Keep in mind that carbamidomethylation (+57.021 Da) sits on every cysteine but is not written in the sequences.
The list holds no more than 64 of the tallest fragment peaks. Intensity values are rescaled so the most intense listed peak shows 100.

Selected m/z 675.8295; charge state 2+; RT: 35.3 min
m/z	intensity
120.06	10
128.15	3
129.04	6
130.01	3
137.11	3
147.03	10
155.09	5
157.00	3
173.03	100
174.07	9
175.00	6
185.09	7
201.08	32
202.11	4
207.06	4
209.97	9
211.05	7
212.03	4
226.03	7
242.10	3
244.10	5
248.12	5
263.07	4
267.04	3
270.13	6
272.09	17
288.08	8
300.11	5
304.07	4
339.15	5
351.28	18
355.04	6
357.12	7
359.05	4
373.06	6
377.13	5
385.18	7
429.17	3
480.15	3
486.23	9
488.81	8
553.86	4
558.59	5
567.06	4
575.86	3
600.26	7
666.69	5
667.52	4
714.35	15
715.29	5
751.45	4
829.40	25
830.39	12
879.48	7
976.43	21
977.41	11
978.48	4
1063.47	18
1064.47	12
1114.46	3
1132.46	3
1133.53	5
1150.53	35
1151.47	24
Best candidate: SISSFDNNTISR[Label:13C(6)15N(4)] - 99%
PTMs: a heavy SILAC label on R12
Molecular formula: C49[13C]6H89N13[15N]4O22
Theoretical neutral mass: 1349.6451 Da
Precursor error: -0.5 ppm
Cleavages seen: 10 of 11
Protein: U3 small nucleolar RNA-associated protein 10 (UTP10, P42945)
Residues: 1512-1523
Organism: Saccharomyces cerevisiae
Observed mass: 1349.644 Da
Explained peaks: 185.09 [y1]; 272.09 [y2]; 385.18 [y3]; 486.23 [y4]; 600.26 [y5]; 714.35 [y6]; 829.40 [y7]; 976.43 [y8]; 488.81 [y8++]; 1063.47 [y9]; 1150.53 [y10]; 575.86 [y10++]; 201.08 [b2]; 288.08 [b3]; 1132.46 [y10-H2O]; 1133.53 [y10-NH3]; 270.13 [b3-H2O]; 357.12 [b4-H2O]; 173.03 [a2]; 120.06 [imm F]; 715.29 [y6 13C]; 830.39 [y7 13C]; 977.41 [y8 13C]; 1064.47 [y9 13C]; 1151.47 [y10 13C]

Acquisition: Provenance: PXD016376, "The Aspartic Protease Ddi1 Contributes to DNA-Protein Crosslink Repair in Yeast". Source organism: Saccharomyces cerevisiae. The sample: material: chromatin fraction. Cleaved with trypsin. The instrument was Orbitrap Fusion, and the fragmentation method was HCD. Low-resolution MS/MS; allow 0.5 m/z on fragment masses.